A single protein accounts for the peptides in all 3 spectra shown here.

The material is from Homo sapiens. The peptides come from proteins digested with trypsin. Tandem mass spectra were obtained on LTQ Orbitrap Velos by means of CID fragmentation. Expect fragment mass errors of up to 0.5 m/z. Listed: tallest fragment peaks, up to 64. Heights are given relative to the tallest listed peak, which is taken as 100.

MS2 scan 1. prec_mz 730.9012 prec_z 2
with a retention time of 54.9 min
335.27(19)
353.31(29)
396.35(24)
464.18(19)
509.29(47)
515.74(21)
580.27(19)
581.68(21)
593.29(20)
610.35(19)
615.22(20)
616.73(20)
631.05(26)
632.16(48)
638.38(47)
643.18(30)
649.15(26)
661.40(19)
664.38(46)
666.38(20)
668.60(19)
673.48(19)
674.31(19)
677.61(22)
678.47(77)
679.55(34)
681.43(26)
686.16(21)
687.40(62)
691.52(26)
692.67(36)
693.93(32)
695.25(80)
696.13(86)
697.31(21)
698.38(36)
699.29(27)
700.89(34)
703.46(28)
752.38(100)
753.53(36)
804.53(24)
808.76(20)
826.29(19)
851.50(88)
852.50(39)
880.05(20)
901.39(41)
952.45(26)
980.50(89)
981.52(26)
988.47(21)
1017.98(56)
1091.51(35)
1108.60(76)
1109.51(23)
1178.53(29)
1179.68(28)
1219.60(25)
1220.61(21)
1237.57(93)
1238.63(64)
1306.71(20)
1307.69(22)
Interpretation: SK(+8)EQEVNELLQK(+8), probability 0.99
Labelled peaks:
- y3+, 396.35
- y4+, 509.29
- y5+, 638.38
- y6+, 752.38
- y7+, 851.50
- y8+, 980.50
- y9+, 1108.60
- y10+, 1237.57
- y11++, 687.40
- b8+, 952.45
- b10+, 1178.53
- b11+, 1306.71
- y10-H2O+, 1219.60
- b4-NH3+, 464.18
- b5-NH3+, 593.29
- b5+ or y10-H2O++, 610.35
- y6+ isotope, 753.53
- y7+ isotope, 852.50
- y8+ isotope, 981.52
- y9+ isotope, 1109.51
- y10+ isotope, 1238.63

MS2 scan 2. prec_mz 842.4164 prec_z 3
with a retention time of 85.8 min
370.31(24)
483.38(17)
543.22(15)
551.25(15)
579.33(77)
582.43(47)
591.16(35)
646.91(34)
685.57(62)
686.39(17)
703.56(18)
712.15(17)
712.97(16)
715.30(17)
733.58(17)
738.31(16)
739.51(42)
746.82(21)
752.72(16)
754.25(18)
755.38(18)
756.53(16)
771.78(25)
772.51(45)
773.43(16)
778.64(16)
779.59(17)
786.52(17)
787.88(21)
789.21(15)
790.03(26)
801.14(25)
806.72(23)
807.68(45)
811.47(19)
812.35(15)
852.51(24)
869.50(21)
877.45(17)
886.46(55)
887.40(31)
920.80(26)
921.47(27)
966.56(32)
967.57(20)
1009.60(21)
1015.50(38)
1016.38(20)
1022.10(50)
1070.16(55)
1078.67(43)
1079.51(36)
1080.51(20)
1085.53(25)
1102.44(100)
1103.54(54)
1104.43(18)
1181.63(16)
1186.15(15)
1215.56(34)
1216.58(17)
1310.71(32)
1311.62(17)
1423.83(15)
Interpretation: R(+10)AELVC(cam)LNNTEISENSSDLSQK(+8), probability 0.99
Labelled peaks:
- y3+, 370.31
- y4+, 483.38
- y6+, 685.57
- y7+, 772.51
- y8+, 886.46
- y9+, 1015.50
- y10+, 1102.44
- y11+, 1215.56
- b5+, 579.33
- b6+, 739.51
- b7+, 852.51
- b8+, 966.56
- b10+, 1181.63
- b11+, 1310.71
- b12+, 1423.83
- b15++, 877.45
- b18++, 1022.10
- b19++, 1078.67
- b21++, 1186.15
- y10-NH3+, 1085.53
- b11-H2O++, 646.91
- b12-H2O++, 703.56
- b14-H2O++, 811.47
- y6+ isotope, 686.39
- y7+ isotope, 773.43
- y8+ isotope, 887.40
- b8+ isotope, 967.57
- y9+ isotope, 1016.38
- y10+ isotope, 1103.54
- y11+ isotope, 1216.58
- b11+ isotope, 1311.62

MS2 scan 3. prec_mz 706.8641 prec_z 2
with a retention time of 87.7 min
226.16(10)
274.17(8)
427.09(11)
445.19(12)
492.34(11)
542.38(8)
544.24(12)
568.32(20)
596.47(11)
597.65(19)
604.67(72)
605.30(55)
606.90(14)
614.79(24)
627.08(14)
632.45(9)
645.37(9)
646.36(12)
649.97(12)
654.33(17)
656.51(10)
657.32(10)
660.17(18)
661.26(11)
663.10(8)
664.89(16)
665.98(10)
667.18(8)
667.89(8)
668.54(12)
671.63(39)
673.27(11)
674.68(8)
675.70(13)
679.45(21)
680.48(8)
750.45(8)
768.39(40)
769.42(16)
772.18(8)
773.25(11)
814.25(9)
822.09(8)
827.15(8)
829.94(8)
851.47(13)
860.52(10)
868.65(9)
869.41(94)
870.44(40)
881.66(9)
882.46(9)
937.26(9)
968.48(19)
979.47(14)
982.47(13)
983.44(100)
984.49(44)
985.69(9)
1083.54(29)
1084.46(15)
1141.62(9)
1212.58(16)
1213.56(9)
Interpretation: SLEDVTAEYIHK(+8), probability 0.99
Labelled peaks:
- y4+, 568.32
- y6+, 768.39
- y7+, 869.41
- y8+, 968.48
- y9+, 1083.54
- y9++, 542.38
- y10+, 1212.58
- y10++, 606.90
- b4+, 445.19
- b5+, 544.24
- b6+, 645.37
- y2-H2O+, 274.17
- y6-H2O+, 750.45
- y7-H2O+, 851.47
- b4-H2O+, 427.09
- y6+ isotope, 769.42
- y7+ isotope, 870.44
- y9+ isotope, 1084.46
- y10+ isotope, 1213.56

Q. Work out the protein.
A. Ankycorbin (RAI14, Q9P0K7).

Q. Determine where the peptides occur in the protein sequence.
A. RAELVCLNNTEISENSSDLSQK (463-484), SLEDVTAEYIHK (667-678), SKEQEVNELLQK (844-855).

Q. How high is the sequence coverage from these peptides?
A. 46 of 980 amino acid residues (5%).